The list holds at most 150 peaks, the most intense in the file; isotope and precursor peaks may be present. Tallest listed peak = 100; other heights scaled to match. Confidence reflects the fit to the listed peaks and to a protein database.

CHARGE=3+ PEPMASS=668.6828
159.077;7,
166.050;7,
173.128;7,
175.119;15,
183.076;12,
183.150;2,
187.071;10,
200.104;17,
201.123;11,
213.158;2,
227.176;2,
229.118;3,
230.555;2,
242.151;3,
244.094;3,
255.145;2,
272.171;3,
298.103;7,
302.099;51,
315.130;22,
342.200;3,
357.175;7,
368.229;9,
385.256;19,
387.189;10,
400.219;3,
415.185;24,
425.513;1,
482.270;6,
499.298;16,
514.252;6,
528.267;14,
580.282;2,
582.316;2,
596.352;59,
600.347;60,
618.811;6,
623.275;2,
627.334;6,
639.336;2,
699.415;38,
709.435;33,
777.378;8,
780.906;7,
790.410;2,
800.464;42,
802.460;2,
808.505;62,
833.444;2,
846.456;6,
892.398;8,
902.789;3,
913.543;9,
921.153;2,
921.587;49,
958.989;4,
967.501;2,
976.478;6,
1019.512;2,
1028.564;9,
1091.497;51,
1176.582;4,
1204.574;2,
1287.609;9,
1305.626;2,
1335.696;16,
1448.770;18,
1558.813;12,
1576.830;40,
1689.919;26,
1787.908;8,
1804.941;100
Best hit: AQDIQLVADDLTVTNPIR, carrying a sodium ion in place of a proton (+21.982 Da) at an undetermined site (prob. 90%)
Protein match: Enolase (BJF96_g7533, A0A2J8FR21)
Organism: Verticillium dahliae
Precursor neutral mass: 2003.027 Da
Assigned peaks:
int(TV-CO) 173.13
y1 175.12
b2-NH3 183.08
b2 200.10
int(TV) 201.12
int(LV) 213.16
int(DI) 229.12
int(IQ) 242.15
int(QD) 244.09
b3-NH3 298.10
b3 315.13
int(QDI) 357.18
y3-NH3 368.23
y3 385.26
y4-NH3 482.27
y4 499.30
y5 600.35
y11++ 618.81
y6 699.42
y7 800.46
y8 913.54
b9 976.48
y9 1028.56
b10 1091.50
a11 1176.58
b11 1204.57
b12-H2O 1287.61
b12 1305.63
y12 1335.70
y13 1448.77
y14-H2O 1558.81
y14 1576.83
y15 1689.92
y16-NH3 1787.91
y16 1804.94

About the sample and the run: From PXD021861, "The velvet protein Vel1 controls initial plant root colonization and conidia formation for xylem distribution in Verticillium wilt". Species sampled: Verticillium dahliae JR2. Sample details: strain: JR2; material: mycelium; medium: potato dextrose medium; time: 72 h growth; extract: GFP-Trap affinity pull-down. The protease here was trypsin. Instrument of acquisition: Q Exactive HF. Multiply charged fragments may be listed at their singly charged m/z, since the data were charge-deconvoluted.